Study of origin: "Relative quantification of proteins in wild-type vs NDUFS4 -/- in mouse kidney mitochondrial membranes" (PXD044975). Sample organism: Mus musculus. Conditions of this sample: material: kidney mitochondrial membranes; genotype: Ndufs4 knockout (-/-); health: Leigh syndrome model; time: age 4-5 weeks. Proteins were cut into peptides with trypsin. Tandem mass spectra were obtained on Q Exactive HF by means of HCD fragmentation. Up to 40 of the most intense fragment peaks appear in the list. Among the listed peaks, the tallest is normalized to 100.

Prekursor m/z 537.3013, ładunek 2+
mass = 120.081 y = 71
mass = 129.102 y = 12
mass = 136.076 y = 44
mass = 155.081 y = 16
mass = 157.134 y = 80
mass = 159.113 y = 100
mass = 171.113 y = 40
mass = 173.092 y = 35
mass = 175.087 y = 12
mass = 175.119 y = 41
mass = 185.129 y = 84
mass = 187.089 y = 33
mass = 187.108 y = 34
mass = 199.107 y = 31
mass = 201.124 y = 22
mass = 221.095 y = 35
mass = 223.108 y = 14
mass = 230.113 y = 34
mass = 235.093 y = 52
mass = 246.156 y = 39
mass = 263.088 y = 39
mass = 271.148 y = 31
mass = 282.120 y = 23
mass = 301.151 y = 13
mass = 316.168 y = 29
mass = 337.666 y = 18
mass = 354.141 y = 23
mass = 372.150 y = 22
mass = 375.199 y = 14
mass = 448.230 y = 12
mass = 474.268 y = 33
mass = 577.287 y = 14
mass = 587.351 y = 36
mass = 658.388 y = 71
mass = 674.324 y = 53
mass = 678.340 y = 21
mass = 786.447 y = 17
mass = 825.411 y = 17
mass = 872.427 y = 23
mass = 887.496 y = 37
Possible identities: {"SVTQAIVEAR": "almost certain, 99%"}
Calculated monoisotopic mass: 1072.5877 Da | Mass error: +0.3 ppm | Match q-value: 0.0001 | Measured neutral mass: 1072.588 Da | Peptide ends: one end was not made by the enzyme
Peak labels:
175.119  y1
246.156  y2
375.199  y3
474.268  y4
587.351  y5
658.388  y6
786.447  y7
887.496  y8
187.108  b2
159.113  a2
301.151  int(TQA)